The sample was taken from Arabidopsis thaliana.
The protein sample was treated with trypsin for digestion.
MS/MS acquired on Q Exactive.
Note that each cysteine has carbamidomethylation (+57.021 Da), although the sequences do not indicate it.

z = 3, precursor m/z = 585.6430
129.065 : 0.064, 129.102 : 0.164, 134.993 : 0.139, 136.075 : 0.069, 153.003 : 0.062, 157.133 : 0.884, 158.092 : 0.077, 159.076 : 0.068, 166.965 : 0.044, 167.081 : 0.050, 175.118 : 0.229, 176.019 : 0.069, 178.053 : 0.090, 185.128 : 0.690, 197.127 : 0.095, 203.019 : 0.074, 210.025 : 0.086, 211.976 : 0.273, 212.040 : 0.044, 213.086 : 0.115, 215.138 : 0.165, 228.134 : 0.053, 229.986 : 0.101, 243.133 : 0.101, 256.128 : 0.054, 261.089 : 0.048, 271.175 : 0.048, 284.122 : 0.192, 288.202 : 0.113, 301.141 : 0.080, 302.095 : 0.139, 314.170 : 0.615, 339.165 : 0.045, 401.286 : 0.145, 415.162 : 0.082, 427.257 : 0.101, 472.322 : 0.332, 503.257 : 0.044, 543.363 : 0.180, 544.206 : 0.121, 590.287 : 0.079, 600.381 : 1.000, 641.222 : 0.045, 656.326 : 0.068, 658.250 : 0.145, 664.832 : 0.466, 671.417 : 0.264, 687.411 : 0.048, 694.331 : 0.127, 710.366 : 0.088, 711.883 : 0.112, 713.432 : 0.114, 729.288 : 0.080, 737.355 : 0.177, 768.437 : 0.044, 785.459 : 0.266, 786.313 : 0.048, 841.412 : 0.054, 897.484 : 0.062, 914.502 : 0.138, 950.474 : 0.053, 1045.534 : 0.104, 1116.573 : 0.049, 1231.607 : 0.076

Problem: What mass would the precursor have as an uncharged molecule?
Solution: Neutral mass: 1753.907 Da; formula: (m/z − 1.00728) × 3.

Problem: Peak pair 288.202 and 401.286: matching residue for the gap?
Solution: The gap is 113.084, which matches leucine or isoleucine (L/I), residue mass 113.084.

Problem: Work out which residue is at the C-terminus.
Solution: Arginine, R.

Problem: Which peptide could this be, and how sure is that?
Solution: AIELPN(+0.98)AMENAGAALIR
Certainty: 0.98

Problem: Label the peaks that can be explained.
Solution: y1 175.118; y2 288.202; y3 401.286; y4 472.322; y5 543.363; y6 600.381; y7 671.417; y8 785.459; y9 914.502; y10 1045.534; y11 1116.573; y12 1231.607; y13^2+ 664.832; b2 185.128; b3 314.170; b4 427.257; b7 710.366; b8 841.412; y1-17 158.092; y2-17 271.175; y8-17 768.437; y9-17 897.484; y13-17^2+ 656.326; a2 157.133; int(AG) 129.065; int(PN(+0.98)) 213.086; int(IE-28) 215.138; int(IE) 243.133; int(ME) 261.089; int(PN(+0.98)A) 284.122; int(PN(+0.98)AM) 415.162; int(PN(+0.98)AME) 544.206; int(PN(+0.98)AMEN) 658.250

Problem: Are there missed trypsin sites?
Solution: None present.